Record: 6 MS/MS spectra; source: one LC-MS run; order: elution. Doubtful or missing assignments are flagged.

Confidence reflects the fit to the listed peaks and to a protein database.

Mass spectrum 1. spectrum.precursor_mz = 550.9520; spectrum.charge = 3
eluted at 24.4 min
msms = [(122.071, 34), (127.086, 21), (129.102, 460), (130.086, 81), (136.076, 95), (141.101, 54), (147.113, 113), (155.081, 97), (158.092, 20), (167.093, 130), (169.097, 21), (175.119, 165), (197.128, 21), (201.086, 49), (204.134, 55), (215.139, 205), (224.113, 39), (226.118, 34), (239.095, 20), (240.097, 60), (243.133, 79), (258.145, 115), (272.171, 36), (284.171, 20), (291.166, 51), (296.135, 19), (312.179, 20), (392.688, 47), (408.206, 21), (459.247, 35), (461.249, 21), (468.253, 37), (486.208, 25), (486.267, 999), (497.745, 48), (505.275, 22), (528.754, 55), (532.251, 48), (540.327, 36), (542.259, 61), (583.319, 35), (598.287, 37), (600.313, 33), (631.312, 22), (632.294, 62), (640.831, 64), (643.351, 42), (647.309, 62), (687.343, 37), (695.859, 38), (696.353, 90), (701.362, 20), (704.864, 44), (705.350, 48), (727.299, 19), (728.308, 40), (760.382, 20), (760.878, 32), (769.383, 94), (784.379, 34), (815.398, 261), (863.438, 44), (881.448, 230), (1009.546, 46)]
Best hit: IEQDGVKPEDK(+57.02)AHK (prob. 65%); else IEQDGVKPEDKAH(+57.02)K (prob. 5%); else something unlisted (prob. 30%)
Too few site-determining ions to place the modification firmly.
Assigned peaks under the best match: 147.113 -> y1, 284.171 -> y2, 540.327 -> y4, 881.448 -> y7, 1009.546 -> y8, 505.275 -> y8 2+, 583.319 -> y10 2+, 640.831 -> y11 2+, 704.864 -> y12 2+, 769.383 -> y13 2+, 243.133 -> b2, 129.102 -> y1-H2O, 130.086 -> y1-NH3, 863.438 -> y7-H2O, 695.859 -> y12-H2O 2+, 696.353 -> y12-NH3 2+, 760.382 -> y13-H2O 2+, 760.878 -> y13-NH3 2+, 215.139 -> a2, 598.287 -> int(PEDK(+57.02)A)

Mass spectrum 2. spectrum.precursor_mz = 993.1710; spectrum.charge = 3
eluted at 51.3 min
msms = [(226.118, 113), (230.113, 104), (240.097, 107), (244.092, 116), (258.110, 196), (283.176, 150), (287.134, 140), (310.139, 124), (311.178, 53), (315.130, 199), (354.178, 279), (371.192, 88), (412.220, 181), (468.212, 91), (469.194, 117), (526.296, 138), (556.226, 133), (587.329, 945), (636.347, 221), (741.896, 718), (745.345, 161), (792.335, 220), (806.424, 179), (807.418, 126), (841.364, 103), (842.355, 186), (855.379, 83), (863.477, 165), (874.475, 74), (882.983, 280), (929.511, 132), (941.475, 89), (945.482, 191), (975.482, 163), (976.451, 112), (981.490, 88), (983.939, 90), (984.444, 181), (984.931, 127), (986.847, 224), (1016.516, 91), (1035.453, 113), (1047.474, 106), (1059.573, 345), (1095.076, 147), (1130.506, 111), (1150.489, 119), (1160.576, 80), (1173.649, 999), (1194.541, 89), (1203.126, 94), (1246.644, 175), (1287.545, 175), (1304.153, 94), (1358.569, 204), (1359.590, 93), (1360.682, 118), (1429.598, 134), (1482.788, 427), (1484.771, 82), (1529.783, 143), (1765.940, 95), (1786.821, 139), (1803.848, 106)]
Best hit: QELDSSQAPQQPGKPPDPGRPPQHGLSK via the M+1 peak (prob. 80%); else QELDSSQ(+0.98)APQQPGKPPDPGRPPQHGLSK (prob. 10%)
The 1 Da shift has two readings: isotope or deamidation.
Protein's organism: Mus musculus
Assigned peaks under the best match: 863.477 -> y8, 1173.649 -> y11, 587.329 -> y11 2+, 1482.788 -> y14, 741.896 -> y14 2+, 882.983 -> y17 2+, 1059.573 -> y20 2+, 1095.076 -> y21 2+, 258.110 -> b2, 371.192 -> b3, 1803.848 -> b17, 874.475 -> y17-NH3 2+, 240.097 -> b2-H2O, 468.212 -> b4-H2O, 469.194 -> b4-NH3, 556.226 -> b5-NH3, 841.364 -> b8-H2O, 842.355 -> b8-NH3, 1194.541 -> b11-H2O, 1786.821 -> b17-NH3, 230.113 -> a2, 986.847 -> prec-H2O 3+, 226.118 -> int(PQ), 283.176 -> int(PGK), 287.134 -> int(SQA), 310.139 -> int(PPD), 354.178 -> int(PQQ), 636.347 -> int(PQQPGK)

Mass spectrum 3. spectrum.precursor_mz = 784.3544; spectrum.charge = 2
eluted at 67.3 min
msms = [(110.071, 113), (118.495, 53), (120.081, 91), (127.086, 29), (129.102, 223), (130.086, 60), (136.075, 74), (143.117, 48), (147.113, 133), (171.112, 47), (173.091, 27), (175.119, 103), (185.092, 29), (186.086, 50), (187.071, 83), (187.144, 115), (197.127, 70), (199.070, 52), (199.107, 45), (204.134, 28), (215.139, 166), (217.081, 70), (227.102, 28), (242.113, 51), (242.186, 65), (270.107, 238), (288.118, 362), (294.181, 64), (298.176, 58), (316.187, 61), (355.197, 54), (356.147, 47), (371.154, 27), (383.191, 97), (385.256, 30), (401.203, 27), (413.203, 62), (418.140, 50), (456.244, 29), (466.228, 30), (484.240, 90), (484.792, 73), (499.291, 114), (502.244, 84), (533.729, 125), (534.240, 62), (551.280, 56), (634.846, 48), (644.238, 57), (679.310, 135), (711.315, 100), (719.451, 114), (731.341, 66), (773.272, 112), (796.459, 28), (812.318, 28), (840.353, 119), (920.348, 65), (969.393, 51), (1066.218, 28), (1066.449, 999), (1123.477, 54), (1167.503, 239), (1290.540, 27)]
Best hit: ADTLTPEEC(+57.02)QQ(+0.98)FK (prob. 50%); else ADTLTPEEC(+57.02)Q(+0.98)QFK (prob. 45%)
Too few site-determining ions to place the modification firmly.
Protein's organism: Mus musculus
Assigned peaks under the best match: 147.113 -> y1, 294.181 -> y2, 551.280 -> y4, 711.315 -> y5, 840.353 -> y6, 969.393 -> y7, 1066.449 -> y8, 533.729 -> y8 2+, 1167.503 -> y9, 187.071 -> b2, 288.118 -> b3, 401.203 -> b4, 129.102 -> y1-H2O, 130.086 -> y1-NH3, 270.107 -> b3-H2O, 383.191 -> b4-H2O, 484.240 -> b5-H2O, 171.112 -> int(TP-CO), 187.144 -> int(TL-CO), 197.127 -> int(TL-H2O), 199.070 -> int(DT-H2O), 199.107 -> int(TP), 215.139 -> int(TL), 217.081 -> int(DT), 227.102 -> int(PE), 298.176 -> int(TLT-H2O), 316.187 -> int(TLT), 356.147 -> int(PEE), 418.140 -> int(EC(+57.02)Q), 644.238 -> int(PEEC(+57.02)Q), 773.272 -> int(PEEC(+57.02)QQ(+0.98)), 120.081 -> imm. F

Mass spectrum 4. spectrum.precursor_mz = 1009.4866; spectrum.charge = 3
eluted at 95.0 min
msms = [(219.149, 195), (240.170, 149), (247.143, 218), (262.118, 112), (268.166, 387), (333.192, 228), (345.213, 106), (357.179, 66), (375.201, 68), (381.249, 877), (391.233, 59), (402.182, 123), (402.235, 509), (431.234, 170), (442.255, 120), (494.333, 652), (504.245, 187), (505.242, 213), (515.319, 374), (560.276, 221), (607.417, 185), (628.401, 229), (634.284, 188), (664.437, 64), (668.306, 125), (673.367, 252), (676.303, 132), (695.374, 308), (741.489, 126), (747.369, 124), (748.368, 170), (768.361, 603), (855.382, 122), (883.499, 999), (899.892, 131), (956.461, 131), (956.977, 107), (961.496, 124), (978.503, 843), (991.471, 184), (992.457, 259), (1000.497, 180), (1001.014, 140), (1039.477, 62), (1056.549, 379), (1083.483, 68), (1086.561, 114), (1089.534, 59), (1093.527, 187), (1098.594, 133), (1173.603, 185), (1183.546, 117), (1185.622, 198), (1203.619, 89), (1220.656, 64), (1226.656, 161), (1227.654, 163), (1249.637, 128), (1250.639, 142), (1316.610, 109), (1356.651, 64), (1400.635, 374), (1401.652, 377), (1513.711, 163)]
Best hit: LPPSTQAPSVN(+0.98)GVC(+57.02)TDTDSSQPLLEQQR (prob. 70%); else something unlisted (prob. 30%)
Assigned peaks: 431.234 -> y3, 560.276 -> y4, 673.367 -> y5, 883.499 -> y7, 442.255 -> y7 2+, 1098.594 -> y9, 1185.622 -> y10, 1316.610 -> y24 2+, 695.374 -> b7, 1249.637 -> b13, 961.496 -> b10-NH3, 1513.711 -> prec 2+, 1250.639 -> b13 iso1

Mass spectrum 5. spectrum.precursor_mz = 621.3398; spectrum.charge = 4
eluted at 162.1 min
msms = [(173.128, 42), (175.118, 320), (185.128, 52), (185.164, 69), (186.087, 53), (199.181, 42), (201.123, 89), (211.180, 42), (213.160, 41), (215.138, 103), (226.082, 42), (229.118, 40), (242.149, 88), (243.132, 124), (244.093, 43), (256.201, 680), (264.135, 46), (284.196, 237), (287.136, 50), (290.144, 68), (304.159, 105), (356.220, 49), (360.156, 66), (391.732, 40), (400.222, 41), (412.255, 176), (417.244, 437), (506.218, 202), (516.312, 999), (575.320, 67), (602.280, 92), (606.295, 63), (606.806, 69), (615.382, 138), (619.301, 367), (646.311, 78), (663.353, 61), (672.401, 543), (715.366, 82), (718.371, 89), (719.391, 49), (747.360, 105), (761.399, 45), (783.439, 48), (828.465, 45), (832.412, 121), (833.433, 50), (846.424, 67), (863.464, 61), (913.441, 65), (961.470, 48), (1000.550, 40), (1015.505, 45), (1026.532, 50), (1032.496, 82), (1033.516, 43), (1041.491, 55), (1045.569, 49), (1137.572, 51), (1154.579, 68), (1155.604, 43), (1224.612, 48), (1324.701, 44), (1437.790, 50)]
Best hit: (+57.02)-LLQYADALEHLLSTGQGVVLER (prob. 75%); else something unlisted (prob. 25%)
Assigned peaks: 175.118 -> y1, 304.159 -> y2, 417.244 -> y3, 516.312 -> y4, 615.382 -> y5, 672.401 -> y6, 1045.569 -> y10, 284.196 -> b2, 412.255 -> b3, 575.320 -> b4, 832.412 -> b7, 606.295 -> b10 2+, 1324.701 -> b11, 1437.790 -> b12, 719.391 -> b12 2+, 287.136 -> y2-NH3, 400.222 -> y3-NH3, 783.439 -> y7-NH3, 391.732 -> y7-H2O 2+, 833.433 -> b15-NH3 2+, 256.201 -> a2, 173.128 -> int(LS-CO), 185.128 -> int(AL), 185.164 -> int(VL-CO), 186.087 -> int(GQ), 201.123 -> int(LS), 213.160 -> int(VL), 215.138 -> int(LE-CO), 242.149 -> int(LQ), 243.132 -> int(LE)

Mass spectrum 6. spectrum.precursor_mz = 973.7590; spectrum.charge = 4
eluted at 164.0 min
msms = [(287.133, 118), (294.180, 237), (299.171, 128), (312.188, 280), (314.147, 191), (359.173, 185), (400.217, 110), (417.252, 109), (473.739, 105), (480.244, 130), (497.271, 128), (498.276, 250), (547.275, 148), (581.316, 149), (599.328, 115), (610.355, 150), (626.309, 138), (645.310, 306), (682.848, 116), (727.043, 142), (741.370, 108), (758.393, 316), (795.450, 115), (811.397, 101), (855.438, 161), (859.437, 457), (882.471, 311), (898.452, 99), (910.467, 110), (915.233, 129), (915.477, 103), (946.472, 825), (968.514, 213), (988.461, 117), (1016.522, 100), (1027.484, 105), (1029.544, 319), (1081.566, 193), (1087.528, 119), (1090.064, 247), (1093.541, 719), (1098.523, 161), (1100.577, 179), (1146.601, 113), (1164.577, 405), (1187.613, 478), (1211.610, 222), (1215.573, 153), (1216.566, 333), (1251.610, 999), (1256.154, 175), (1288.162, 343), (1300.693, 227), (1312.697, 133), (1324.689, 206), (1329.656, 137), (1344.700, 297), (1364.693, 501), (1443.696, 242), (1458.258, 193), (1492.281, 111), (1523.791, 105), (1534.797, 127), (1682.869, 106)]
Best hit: FSPLTANLMNLLAENGRLGNTQGIISAFSTIM(+15.99)SVHR via the M+2 peak (prob. 85%); else something unlisted (prob. 15%)
Mods: oxidation on M32
Monoisotopic mass: 3888.9979 Da
Matched intensity: 70%
Protein's organism: Mus musculus
Assigned peaks: 498.276 -> y4, 645.310 -> y5, 758.393 -> y6, 859.437 -> y7, 946.472 -> y8, 473.739 -> y8 2+, 1093.541 -> y9, 547.275 -> y9 2+, 1164.577 -> y10, 1251.610 -> y11, 626.309 -> y11 2+, 1364.693 -> y12, 682.848 -> y12 2+, 1534.797 -> y14, 1288.162 -> y24 2+, 1344.700 -> y25 2+, 1458.258 -> y27 2+, 1523.791 -> y28 2+, 581.316 -> y5-CH4SO, 741.370 -> y6-NH3, 882.471 -> y8-CH4SO, 1029.544 -> y9-CH4SO, 1100.577 -> y10-CH4SO, 1187.613 -> y11-CH4SO, 1300.693 -> y12-CH4SO, 1256.154 -> y24-CH4SO 2+, 1312.697 -> y25-CH4SO 2+, 314.147 -> b3-H2O, 287.133 -> int(TAN), 294.180 -> int(PLT-H2O), 299.171 -> int(ANL), 312.188 -> int(PLT), 359.173 -> int(NLM), 400.217 -> int(LTAN), 497.271 -> int(PLTAN), 610.355 -> int(PLTANL)

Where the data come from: Species: Mus musculus. Experimental condition: genotype: wild type. Proteins were digested with trypsin. The mass spectrometer used was Q Exactive Plus, with HCD as the fragmentation method.